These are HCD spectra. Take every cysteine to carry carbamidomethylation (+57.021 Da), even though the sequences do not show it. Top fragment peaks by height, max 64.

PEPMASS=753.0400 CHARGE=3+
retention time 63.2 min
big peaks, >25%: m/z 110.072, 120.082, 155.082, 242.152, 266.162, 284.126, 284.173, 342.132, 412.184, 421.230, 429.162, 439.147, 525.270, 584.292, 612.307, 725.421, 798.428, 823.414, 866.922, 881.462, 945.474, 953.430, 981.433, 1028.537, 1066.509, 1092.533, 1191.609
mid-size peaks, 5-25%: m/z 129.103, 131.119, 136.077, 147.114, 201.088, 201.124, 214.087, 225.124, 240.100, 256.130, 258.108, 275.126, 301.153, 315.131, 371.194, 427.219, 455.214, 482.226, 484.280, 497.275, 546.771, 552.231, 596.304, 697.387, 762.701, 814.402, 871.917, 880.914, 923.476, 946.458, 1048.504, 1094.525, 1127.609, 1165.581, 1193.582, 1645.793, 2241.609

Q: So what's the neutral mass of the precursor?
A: Applying (m/z − 1.00728) × 3 yields 2256.098 Da.

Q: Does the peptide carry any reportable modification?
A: Yes. Modification entry: oxidation on M13.

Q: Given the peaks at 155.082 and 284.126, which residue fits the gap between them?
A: The gap comes to 129.044. The residue that fits is glutamate (E), residue mass 129.043.

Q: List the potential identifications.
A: PGEQISPEDIVFM[Oxidation]TIYHHK
Match confidence: 99%

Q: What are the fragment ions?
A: b4+ = 412.184, y8+ = 1092.533, b3+ = 284.126, PED internal = 342.132, b9+ = 953.430, immonium F = 120.082, b5+ = 525.270, y8-CH4SO+ = 1028.537, b2+ = 155.082, y13++ = 823.414, b10+ = 1066.509, y6+ = 798.428, y2+ = 284.173, b6+ = 612.307, y4+ = 584.292, QI internal = 242.152, y7+ = 945.474, y9+ = 1191.609, y3+ = 421.230, y14++ = 866.922, y7-CH4SO+ = 881.462, SPED internal = 429.162, y2-H2O+ = 266.162, immonium H = 110.072, b11+ = 1165.581, HH internal = 275.126, y8++ = 546.771, y5+ = 697.387, PEDI internal = 455.214, a3+ = 256.130, a5+ = 497.275, y1-H2O+ = 129.103, y9-CH4SO+ = 1127.609, b10-H2O+ = 1048.504, y9++ = 596.304, immonium Y = 136.077, y1+ = 147.114, IS internal = 201.124, EQ-H2O internal = 240.100, y13+ = 1645.793, EQ internal = 258.108, GEQ internal = 315.131, y15++ = 923.476, EQI internal = 371.194, ISPE internal = 427.219, y13-H2O++ = 814.402

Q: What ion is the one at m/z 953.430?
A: m/z 953.430 = b9+; the first 9 residues (PGEQISPED), charge 1+.